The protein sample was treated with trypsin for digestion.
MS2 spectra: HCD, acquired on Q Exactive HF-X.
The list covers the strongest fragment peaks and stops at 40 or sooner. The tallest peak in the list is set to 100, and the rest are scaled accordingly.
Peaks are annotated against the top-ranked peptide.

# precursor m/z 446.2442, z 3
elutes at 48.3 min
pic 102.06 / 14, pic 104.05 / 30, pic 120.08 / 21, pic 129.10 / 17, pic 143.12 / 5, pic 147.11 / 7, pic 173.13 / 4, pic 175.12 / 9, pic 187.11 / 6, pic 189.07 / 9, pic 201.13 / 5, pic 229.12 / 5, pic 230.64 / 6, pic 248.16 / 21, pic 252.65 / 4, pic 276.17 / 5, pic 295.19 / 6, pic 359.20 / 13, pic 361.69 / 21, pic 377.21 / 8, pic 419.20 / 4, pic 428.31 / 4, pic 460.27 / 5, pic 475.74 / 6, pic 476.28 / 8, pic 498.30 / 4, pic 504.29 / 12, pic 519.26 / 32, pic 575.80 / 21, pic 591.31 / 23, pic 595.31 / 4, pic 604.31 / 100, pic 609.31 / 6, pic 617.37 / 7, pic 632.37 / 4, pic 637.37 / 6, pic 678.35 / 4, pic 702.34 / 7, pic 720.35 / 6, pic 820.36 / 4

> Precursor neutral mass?
1335.711 Da [(m/z − 1.00728) × 3].

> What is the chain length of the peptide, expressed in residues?
Length: 11 residues.

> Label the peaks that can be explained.
147.11  y1 +K
248.16  y2 +T
377.21  y3 +E
476.28  y4 +V
591.31  y5 +D
720.35  y6 +E
276.17  b2 +FK
504.29  b4 +LD
252.65  b4^2
617.37  b5 +L
129.10  y1-18
359.20  y3-18
702.34  y6-18
102.06  imm(E)
120.08  imm(F)

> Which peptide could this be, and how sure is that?
FKLDLEDVETK, probability 0.99

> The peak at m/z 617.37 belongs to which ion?
That's b5 at m/z 617.37, in other words the first 5 residues (FKLDL), charge 1+.

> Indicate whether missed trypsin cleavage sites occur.
Missed cleavage count: 1; located after K2.

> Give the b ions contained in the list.
b2, b4 and b5.

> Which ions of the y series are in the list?
y1, y2, y3, y4, y5 and y6.